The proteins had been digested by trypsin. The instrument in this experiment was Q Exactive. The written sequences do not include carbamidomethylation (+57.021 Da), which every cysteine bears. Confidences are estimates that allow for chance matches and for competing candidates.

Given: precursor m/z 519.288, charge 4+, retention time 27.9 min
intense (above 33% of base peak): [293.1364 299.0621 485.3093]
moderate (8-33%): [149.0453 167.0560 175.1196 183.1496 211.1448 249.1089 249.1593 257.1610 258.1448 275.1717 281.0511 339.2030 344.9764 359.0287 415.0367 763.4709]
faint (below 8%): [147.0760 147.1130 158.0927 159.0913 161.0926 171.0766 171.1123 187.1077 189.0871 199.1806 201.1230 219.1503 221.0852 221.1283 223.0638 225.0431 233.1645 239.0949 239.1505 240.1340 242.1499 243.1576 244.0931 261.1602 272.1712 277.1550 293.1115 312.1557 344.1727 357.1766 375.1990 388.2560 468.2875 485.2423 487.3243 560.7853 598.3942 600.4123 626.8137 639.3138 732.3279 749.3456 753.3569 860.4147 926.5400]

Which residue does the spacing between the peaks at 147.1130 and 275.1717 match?
The gap amounts to 128.0587; the matching residue is glutamine (Q) at residue mass 128.0586.

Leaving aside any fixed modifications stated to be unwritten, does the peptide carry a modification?
No, none.

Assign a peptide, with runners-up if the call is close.
  TSEEREKFLDQLLPLQK: 99%

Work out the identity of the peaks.
b5-H2O++ (293.14); y4 (485.31); y2-NH3 (258.14); y2-H2O (257.16); internal PLQ (339.20); y2 (275.17); a2 (161.09); b2 (189.09); y1 (147.11); y3 (388.26); y4++ (243.16); y5 (598.39); y4-NH3 (468.29); b2-H2O (171.08); b7 (860.41); b9++ (560.79); internal LDQ (357.18)

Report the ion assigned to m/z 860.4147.
The peak at m/z 860.4147 comes from b7, that is, the first 7 residues (TSEEREK), charge 1+.